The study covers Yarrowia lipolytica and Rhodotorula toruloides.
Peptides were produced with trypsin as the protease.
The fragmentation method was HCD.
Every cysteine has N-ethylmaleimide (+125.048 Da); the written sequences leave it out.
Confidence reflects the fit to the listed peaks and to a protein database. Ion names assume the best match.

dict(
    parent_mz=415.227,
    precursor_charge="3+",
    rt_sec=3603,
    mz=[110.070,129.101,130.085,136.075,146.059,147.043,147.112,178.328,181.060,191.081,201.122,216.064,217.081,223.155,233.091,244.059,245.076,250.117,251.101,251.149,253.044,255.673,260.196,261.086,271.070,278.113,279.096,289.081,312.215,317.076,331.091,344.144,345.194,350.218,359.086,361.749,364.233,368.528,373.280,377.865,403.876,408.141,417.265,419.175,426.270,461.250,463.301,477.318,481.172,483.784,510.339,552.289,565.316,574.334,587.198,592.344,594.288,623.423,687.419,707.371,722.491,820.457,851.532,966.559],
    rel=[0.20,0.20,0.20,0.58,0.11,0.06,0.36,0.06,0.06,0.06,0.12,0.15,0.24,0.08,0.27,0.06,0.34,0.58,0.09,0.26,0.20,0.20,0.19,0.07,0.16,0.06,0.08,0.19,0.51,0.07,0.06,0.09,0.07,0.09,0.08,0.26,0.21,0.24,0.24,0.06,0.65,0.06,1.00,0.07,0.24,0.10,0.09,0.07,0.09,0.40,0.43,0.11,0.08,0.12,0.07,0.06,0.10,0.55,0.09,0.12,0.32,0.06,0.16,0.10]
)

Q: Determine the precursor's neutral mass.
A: It comes to 1242.659 Da, via (m/z − 1.00728) × 3.

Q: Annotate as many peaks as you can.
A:
ion	m/z
y_1+	147.11
y_2+	260.20
y_3+	373.28
y_4+	510.34
y_4++	255.67
y_5+	623.42
y_5++	312.22
y_6+	722.49
y_6++	361.75
y_7+	851.53
y_7++	426.27
y_8+	966.56
y_8++	483.78
y_9++	565.32
b_2+	278.11
y_1-H2O+	129.10
y_1-NH3+	130.09
y_7-H2O++	417.27
b_2-NH3+	261.09
a_2+	250.12
int. DE-CO	217.08
int. LH-CO	223.16
int. DE	245.08
int. YD-CO	251.10
int. LH	251.15
int. YD	279.10
int. DEV	344.14
int. VLH	350.22
int. LHI	364.23
int. YDE	408.14
int. VLHI	463.30
int. LHII	477.32
imm. H	110.07
imm. Y	136.08

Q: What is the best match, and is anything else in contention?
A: NYDEVLHIIK (almost certain)

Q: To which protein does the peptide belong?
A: Coatomer subunit alpha (RHTO0S_13e04566g, A0A061BGH0, Rhodotorula toruloides), residues 616 to 625 (other genes whose proteins hold it: 2).

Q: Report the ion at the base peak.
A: The ion y_7-H2O++ accounts for m/z 417.265: the last 7 residues (EVLHIIK), charge 2+ after loss of water.

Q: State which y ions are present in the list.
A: y1, y2, y3, y4, y5, y6, y7, y8 and y9.